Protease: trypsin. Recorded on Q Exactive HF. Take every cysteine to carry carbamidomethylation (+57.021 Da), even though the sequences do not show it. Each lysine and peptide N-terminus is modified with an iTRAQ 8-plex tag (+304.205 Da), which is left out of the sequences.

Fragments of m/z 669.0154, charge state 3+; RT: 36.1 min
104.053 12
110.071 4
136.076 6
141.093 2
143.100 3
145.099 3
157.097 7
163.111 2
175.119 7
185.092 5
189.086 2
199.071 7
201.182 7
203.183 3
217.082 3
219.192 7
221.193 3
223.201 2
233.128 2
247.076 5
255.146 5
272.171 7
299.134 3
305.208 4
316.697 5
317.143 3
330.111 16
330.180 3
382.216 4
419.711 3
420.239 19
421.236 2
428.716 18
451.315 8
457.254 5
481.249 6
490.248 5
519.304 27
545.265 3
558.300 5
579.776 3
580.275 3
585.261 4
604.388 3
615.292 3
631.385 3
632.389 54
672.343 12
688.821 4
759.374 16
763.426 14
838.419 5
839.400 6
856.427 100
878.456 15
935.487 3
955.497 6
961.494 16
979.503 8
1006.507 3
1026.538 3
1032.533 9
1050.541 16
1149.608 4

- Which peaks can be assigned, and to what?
  175.12 = y1+, 272.17 = y2+, 457.25 = y4+, 558.30 = y5+, 672.34 = y6+, 759.37 = y7+, 856.43 = y8+, 428.72 = y8++, 955.50 = y9+, 1026.54 = y10+, 420.24 = b1+, 519.30 = b2+, 632.39 = b3+, 763.43 = b4+, 878.46 = b5+, 979.50 = b6+, 1050.54 = b7+, 1149.61 = b8+, 255.15 = y2-NH3+, 838.42 = y8-H2O+, 839.40 = y8-NH3+, 419.71 = y8-H2O++, 961.49 = b6-H2O+, 1032.53 = b7-H2O+, 604.39 = a3+, 157.10 = PS-CO internal, 185.09 = PS internal, 189.09 = DT-CO internal, 199.07 = DT-H2O internal, 217.08 = DT internal, 247.08 = MD internal, 299.13 = PSN internal, 585.26 = PSNTGQ internal, 104.05 = imm. M

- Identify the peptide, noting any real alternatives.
    DVIMDTAVPSNTGQPR, probability 99%

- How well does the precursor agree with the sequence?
  Calculated m/z: 669.0157; error: -0.5 ppm.

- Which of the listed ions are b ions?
  b1, b2, b3, b4, b5, b6, b7 and b8.